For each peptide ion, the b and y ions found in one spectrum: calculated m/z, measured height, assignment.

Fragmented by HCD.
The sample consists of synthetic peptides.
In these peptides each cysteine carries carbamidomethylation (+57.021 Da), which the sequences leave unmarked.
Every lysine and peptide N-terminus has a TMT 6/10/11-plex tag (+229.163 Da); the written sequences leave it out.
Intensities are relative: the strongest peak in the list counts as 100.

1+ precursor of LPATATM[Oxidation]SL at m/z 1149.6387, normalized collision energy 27
343.254,66 (b1)
366.169,2 (y3)
440.307,4 (b2)
467.217,4 (y4)
511.344,23 (b3)
538.254,1 (y5)
612.392,27 (b4)
639.302,4 (y6)
683.429,38 (b5)
710.339,1 (y7)
784.477,29 (b6)
807.392,100 (y8)
931.512,16 (b7)
1018.544,14 (b8)

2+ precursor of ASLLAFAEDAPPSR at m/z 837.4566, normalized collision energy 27
175.119,5 (y1)
301.207,12 (b1)
359.204,2 (y3)
388.239,8 (b2)
456.257,18 (y4)
501.323,13 (b3)
527.294,100 (y5)
614.407,14 (b4)
642.321,6 (y6)
685.445,11 (b5)
771.363,2 (y7)
832.513,6 (b6)
842.400,3 (y8)
903.550,3 (b7)
989.469,4 (y9)
1032.593,3 (b8)
1060.506,4 (y10)
1147.620,24 (b9)
1173.590,3 (y11)
1218.657,5 (b10)
1373.706,2 (y13)

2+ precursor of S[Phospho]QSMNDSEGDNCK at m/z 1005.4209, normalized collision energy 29
376.276,23 (y1)
397.169,33 (b1)
536.306,12 (y2)
650.349,97 (y3)
743.300,11 (b4)
822.398,41 (y5)
857.343,14 (b5)
951.440,11 (y6)
972.370,48 (b6)
1038.472,100 (y7)
1153.499,21 (y8)
1267.542,21 (y9)
1360.493,24 (b10)
1398.583,13 (y10)
1485.615,15 (y11)

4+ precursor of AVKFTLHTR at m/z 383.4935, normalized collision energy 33
175.119,16 (y1)
207.116,22 (y3^2+)
263.658,3 (y4^2+)
276.167,30 (y2)
301.207,11 (b1)
314.182,1 (y5^2+)
379.270,100 (b3^2+)
400.276,6 (b2)
413.226,54 (y3)
452.805,50 (b4^2+)
452.952,1 (b8^3+)
503.328,49 (b5^2+)
526.310,15 (y4)
559.871,11 (b6^2+)
566.345,2 (y7^2+)
627.357,8 (y5)
774.426,2 (y6)

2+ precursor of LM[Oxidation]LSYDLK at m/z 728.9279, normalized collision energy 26
343.254,38 (b1)
376.276,25 (y1)
489.360,100 (y2)
767.450,12 (y4)
854.482,25 (y5)
967.566,12 (y6)
968.496,62 (b6)
1114.602,12 (y7)

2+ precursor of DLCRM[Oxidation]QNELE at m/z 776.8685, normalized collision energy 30
148.060,14 (y1)
261.145,22 (y2)
345.197,80 (b1)
458.281,18 (b2)
461.228,8 (b5^2+)
468.216,3 (y7^2+)
504.230,2 (y4)
525.257,8 (b6^2+)
582.279,14 (b7^2+)
618.312,17 (b3)
632.289,5 (y5)
646.800,100 (b8^2+)
703.342,69 (b9^2+)
774.413,12 (b4)
1095.456,5 (y8)
1208.540,11 (y9)

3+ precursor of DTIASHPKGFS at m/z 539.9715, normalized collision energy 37
345.197,5 (b1)
382.729,8 (y5^2+)
427.732,7 (b6^2+)
446.245,14 (b2)
451.258,5 (y6^2+)
559.329,24 (b3)
630.366,53 (b4)
637.359,2 (y10^2+)
667.398,16 (y4)
717.398,84 (b5)
764.450,100 (y5)
854.457,9 (b6)
901.509,2 (y6)
988.541,2 (y7)
1059.578,2 (y8)

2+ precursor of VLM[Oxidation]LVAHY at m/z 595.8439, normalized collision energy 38
319.140,100 (y2)
329.239,25 (b1)
390.177,22 (y3)
442.323,31 (b2)
489.246,4 (y4)
505.307,3 (b7^2+)
589.358,50 (b3)
702.442,60 (b4)
801.511,48 (b5)
872.548,42 (b6)

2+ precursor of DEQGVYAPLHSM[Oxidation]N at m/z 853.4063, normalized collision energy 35
133.061,4 (y1)
280.096,6 (y2)
345.197,44 (b1)
367.128,7 (y3)
474.240,30 (b2)
504.187,26 (y4)
602.298,20 (b3)
617.271,2 (y5)
659.320,51 (b4)
670.346,16 (b10^2+)
713.862,13 (b11^2+)
714.324,15 (y6)
758.388,93 (b5)
785.361,2 (y7)
921.452,76 (b6)
992.489,100 (b7)
1089.541,10 (b8)
1202.625,33 (b9)
1339.684,1 (b10)

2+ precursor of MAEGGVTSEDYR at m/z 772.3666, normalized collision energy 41
175.119,30 (y1)
338.182,100 (y2)
361.211,19 (b1)
432.248,12 (b2)
453.209,5 (y3)
561.290,11 (b3)
582.252,1 (y4)
618.312,7 (b4)
669.284,2 (y5)
675.333,25 (b5)
770.332,2 (y6)
774.402,9 (b6)
875.449,4 (b7)
926.421,2 (y8)
962.481,1 (b8)
983.443,7 (y9)
1091.524,1 (b9)
1112.485,2 (y10)
1183.523,4 (y11)
1206.551,5 (b10)

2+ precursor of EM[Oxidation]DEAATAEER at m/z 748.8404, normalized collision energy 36
175.119,68 (y1)
304.162,100 (y2)
359.213,41 (b1)
433.204,5 (y3)
504.241,9 (y4)
605.289,9 (y5)
621.275,23 (b3)
676.326,9 (y6)
747.363,27 (y7)
750.318,9 (b4)
821.355,14 (b5)
876.406,68 (y8)
892.392,14 (b6)
991.433,23 (y9)
993.440,9 (b7)
1064.477,5 (b8)
1193.519,14 (b9)
1322.562,9 (b10)

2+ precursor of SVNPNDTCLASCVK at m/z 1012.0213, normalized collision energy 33
317.202,54 (b1)
376.276,70 (y1)
416.271,56 (b2)
475.344,15 (y2)
530.314,100 (b3)
627.366,8 (b4)
635.375,21 (y3)
722.407,47 (y4)
741.409,11 (b5)
747.368,10 (y11^2+)
793.444,32 (y5)
856.436,63 (b6)
906.528,8 (y6)
957.484,16 (b7)
1066.559,23 (y7)
1117.515,7 (b8)
1167.606,41 (y8)
1230.599,8 (b9)
1282.633,11 (y9)
1301.636,15 (b10)
1493.729,50 (y11)
1607.772,10 (y12)

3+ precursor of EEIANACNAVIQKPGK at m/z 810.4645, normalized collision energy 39
359.213,16 (b1)
376.276,14 (y1)
433.297,6 (y2)
444.308,11 (y4^2+)
488.255,43 (b2)
508.337,9 (y5^2+)
530.350,100 (y3)
564.879,10 (y6^2+)
601.339,28 (b3)
614.413,3 (y7^2+)
672.377,27 (b4)
706.953,3 (y9^2+)
786.419,30 (b5)
857.457,27 (b6)
887.608,17 (y4)
915.027,5 (y13^2+)
950.522,10 (b13^2+)
1015.666,11 (y5)
1017.487,9 (b7)
1128.750,13 (y6)
1131.530,8 (b8)
1202.567,15 (b9)
1301.636,11 (b10)
1414.720,5 (b11)